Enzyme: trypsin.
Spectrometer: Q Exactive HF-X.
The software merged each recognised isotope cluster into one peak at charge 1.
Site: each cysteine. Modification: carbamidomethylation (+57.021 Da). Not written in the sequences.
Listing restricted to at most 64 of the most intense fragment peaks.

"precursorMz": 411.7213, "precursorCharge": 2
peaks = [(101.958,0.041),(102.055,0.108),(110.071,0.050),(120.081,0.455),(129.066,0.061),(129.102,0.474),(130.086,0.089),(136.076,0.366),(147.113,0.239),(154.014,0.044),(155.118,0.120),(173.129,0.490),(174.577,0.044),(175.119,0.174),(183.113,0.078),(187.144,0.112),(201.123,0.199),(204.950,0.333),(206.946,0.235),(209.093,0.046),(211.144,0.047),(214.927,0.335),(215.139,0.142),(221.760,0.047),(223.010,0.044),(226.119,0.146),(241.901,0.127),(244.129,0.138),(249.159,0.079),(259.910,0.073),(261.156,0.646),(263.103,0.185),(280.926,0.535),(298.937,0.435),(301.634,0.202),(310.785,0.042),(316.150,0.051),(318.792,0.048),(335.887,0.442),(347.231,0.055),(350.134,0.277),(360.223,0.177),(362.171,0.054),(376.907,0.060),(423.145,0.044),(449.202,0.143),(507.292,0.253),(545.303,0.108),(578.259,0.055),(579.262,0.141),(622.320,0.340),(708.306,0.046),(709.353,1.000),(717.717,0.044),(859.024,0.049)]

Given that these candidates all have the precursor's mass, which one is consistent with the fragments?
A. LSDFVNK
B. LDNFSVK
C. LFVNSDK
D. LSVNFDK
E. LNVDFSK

Which one? A, LSDFVNK. Totals of matched b and y ions: 8 for A, 2 for B, 4 for C, 4 for D and 2 for E.

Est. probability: 99%
Annotated peaks:
120.08,F immonium
129.10,y1-18
130.09,y1-17
147.11,y1
173.13,a2
183.11,b2-18
201.12,b2
244.13,y2-17
261.16,y2
263.10,DF internal
316.15,b3
350.13,SDF internal
360.22,y3
362.17,DFV internal
449.20,SDFV internal
507.29,y4
622.32,y5
709.35,y6